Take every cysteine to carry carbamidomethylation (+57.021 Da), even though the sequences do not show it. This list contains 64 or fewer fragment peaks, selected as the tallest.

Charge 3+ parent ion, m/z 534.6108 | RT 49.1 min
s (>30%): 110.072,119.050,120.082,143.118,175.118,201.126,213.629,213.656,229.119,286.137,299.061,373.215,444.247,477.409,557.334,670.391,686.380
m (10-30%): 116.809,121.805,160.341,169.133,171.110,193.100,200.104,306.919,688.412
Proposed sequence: AQEIMTELEIAPTR 90%
Mods: none
Formula: C68H116N18O24S
Share of listed intensity explained: 33%
Bond coverage: 6 of 13
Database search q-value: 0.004
Organism: Mycobacterium tuberculosis
Fragment annotation:
175.12 → y1
373.22 → y3
444.25 → y4
557.33 → y5
686.38 → y6
200.10 → b2
213.63 → y4-H2O^2+

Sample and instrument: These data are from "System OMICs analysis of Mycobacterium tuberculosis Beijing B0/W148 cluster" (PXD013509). The sample comes from Mycobacterium tuberculosis. Protein digestion was performed with trypsin. The spectra were recorded on Q Exactive.